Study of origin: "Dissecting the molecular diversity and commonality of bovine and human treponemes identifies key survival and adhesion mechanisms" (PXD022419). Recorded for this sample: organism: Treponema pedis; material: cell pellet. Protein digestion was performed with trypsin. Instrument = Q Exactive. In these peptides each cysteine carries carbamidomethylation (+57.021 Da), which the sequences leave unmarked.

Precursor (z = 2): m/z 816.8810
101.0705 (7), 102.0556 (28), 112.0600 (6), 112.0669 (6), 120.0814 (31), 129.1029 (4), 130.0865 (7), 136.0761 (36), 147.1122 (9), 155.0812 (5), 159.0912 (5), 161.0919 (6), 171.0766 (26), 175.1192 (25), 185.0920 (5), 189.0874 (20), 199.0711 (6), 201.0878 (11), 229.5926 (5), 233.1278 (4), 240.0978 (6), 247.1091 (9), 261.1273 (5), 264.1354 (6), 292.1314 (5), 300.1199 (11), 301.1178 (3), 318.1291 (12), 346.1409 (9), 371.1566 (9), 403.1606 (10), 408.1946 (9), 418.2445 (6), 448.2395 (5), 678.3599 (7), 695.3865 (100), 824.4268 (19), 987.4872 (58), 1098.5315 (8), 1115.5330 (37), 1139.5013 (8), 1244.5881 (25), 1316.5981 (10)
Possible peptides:
  TSEAEQYEPYFLR - 99%
Modified residues: none
Formula: C74H105N17O25
Monoisotopic mass: 1631.7468 Da
Intensity explained: 76%
Bond coverage: 8 of 12
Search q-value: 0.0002
Neutral mass: 1631.747 Da
Stretches of unproven order: T1-S2, P9-L12
Assigned peaks:
101.0705 7 immonium Q
102.0556 28 immonium E
112.0600 6 ?
112.0669 6 ?
120.0814 31 immonium F
129.1029 4 ?
130.0865 7 ?
136.0761 36 immonium Y
147.1122 9 ?
155.0812 5 ?
159.0912 5 ?
161.0919 6 a2
171.0766 26 b2-H2O
175.1192 25 y1
185.0920 5 ?
189.0874 20 b2
199.0711 6 ?
201.0878 11 internal EA
229.5926 5 ?
233.1278 4 ?
240.0978 6 ?
247.1091 9 ?
261.1273 5 ?
264.1354 6 ?
292.1314 5 ?
300.1199 11 b3-H2O
301.1178 3 ?
318.1291 12 b3
346.1409 9 ?
371.1566 9 b4-H2O
403.1606 10 ?
408.1946 9 ?
418.2445 6 y3-NH3
448.2395 5 ?
678.3599 7 y5-NH3
695.3865 100 y5
824.4268 19 y6
987.4872 58 y7
1098.5315 8 y8-NH3
1115.5330 37 y8
1139.5013 8 ?
1244.5881 25 y9
1316.5981 10 ?